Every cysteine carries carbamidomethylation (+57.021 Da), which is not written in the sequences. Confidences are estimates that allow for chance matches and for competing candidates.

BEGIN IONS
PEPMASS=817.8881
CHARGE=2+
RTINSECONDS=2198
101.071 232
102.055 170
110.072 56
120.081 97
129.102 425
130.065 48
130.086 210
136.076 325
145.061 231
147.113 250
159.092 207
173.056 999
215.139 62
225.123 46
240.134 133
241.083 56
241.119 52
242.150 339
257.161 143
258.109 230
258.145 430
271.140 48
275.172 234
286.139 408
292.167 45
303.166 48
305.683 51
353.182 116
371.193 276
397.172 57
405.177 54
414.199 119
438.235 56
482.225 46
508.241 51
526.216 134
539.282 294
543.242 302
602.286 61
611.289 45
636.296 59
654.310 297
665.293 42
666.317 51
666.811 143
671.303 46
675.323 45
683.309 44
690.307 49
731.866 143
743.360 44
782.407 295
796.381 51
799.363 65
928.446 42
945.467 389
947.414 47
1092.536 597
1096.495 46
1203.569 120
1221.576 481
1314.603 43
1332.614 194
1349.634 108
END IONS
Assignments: 147.113 y1 +K; 275.172 y2 +Q; 438.235 y3 +Y; 539.282 y4 +T; 654.310 y5 +D; 782.407 y6 +K; 945.467 y7 +Y; 1092.536 y8 +F; 1221.576 y9 +E; 611.289 y9++; 1349.634 y10 +Q; 675.323 y10++; 731.866 y11++ +L; 173.056 b1 +[+43.0058]-E; 286.139 b2 +L; 414.199 b3 +Q; 543.242 b4 +E; 690.307 b5 +F; 1096.495 b8 +YKD; 129.102 y1-H2O; 130.086 y1-NH3; 257.161 y2-H2O; 636.296 y5-H2O; 928.446 y7-NH3; 1203.569 y9-H2O; 602.286 y9-H2O++; 1332.614 y10-NH3; 666.317 y10-H2O++; 666.811 y10-NH3++; 397.172 b3-NH3; 526.216 b4-NH3; 145.061 a1; 258.145 a2; 242.150 internal-LQ; 258.109 internal-QE; 292.167 internal-YK; 353.182 internal-LQE-H2O; 371.193 internal-LQE; 405.177 internal-QEF; 508.241 internal-YKDT; 101.071 Imm-Q; 102.055 Imm-E; 120.081 Imm-F; 136.076 Imm-Y
Putative peptide: [+43.0058]-ELQEFYKDTYQK (prob. 90%)
PTMs: carbamylation on the N-terminus
Calculated monoisotopic mass: 1633.7624 Da
Mass error: -0.5 ppm
Share of listed intensity explained: 88%
Bonds covered: 11 of 11
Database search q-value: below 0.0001
Protein: CD9 antigen (Cd9, P40240)
Measured neutral mass: 1633.762 Da

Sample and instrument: The sample was sourced from Mus musculus. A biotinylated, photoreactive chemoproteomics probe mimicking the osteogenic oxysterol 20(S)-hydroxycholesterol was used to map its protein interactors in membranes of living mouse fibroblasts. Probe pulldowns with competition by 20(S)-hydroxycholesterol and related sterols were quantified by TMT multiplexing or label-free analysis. Recorded for this sample: strain: NIH3T3; material: cell lysate; extract: biotinylated 20(S)-hydroxycholesterol probe pulldown. The digest was prepared with trypsin. Fragmentation = HCD.